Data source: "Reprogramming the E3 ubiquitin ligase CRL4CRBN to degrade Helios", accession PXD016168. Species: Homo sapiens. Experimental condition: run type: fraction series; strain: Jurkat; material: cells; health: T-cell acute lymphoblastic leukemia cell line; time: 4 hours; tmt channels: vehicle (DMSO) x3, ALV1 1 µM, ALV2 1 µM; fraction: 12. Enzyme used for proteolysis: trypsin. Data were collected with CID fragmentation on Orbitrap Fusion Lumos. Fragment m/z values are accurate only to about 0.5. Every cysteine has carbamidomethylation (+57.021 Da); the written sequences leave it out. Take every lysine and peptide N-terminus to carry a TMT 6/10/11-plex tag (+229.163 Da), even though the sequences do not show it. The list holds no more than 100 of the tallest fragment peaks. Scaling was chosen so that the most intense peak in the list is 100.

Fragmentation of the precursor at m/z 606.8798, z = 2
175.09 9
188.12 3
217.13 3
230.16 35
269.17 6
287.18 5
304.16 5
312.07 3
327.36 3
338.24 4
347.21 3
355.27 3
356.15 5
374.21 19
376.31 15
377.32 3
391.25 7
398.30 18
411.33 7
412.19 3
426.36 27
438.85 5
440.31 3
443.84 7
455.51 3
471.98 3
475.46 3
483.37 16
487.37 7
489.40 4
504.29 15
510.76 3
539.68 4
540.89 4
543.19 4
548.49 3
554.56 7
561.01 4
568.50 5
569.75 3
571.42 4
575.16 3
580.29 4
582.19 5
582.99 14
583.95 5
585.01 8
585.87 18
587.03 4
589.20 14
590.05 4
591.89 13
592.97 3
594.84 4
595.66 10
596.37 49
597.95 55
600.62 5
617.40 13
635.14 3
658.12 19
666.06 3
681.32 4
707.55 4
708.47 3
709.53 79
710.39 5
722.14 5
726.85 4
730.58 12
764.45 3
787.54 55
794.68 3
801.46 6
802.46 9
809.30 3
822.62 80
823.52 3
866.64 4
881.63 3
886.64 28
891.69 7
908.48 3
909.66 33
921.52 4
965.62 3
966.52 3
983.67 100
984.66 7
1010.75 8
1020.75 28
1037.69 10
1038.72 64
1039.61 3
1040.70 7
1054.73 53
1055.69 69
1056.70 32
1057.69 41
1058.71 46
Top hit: PVGLLLSER (prob. 0.99)
Mods: only the fixed ones; Elemental formula: C52[13C]4H98N13[15N]O15; Monoisotopic mass: 1211.7441 Da; Share of listed intensity explained: 47%; Backbone bonds with an ion: 8 of 8; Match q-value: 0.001; From protein: BRCA2 and CDKN1A-interacting protein (BCCIP, Q9P287); Position in protein: 175-183; Order not fixed by the main ion series: none
Ion assignments: 175.09 (y1+); 287.18 (y2-NH3+); 304.16 (y2+); 327.36 (b1+); 374.21 (y3-NH3+); 391.25 (y3+); 398.30 (a2+); 426.36 (b2+); 483.37 (b3+); 504.29 (y4+); 568.50 (a4+); 596.37 (b4+); 597.95 (prec-H2O++); 617.40 (y5+); 709.53 (b5+); 710.39 (b5+ isotope); 730.58 (y6+); 787.54 (y7+); 822.62 (b6+); 823.52 (b6+ isotope); 881.63 (a7+); 886.64 (y8+); 891.69 (b7-H2O+); 909.66 (b7+); 1020.75 (b8-H2O+); 1038.72 (b8+); 1039.61 (b8+ isotope)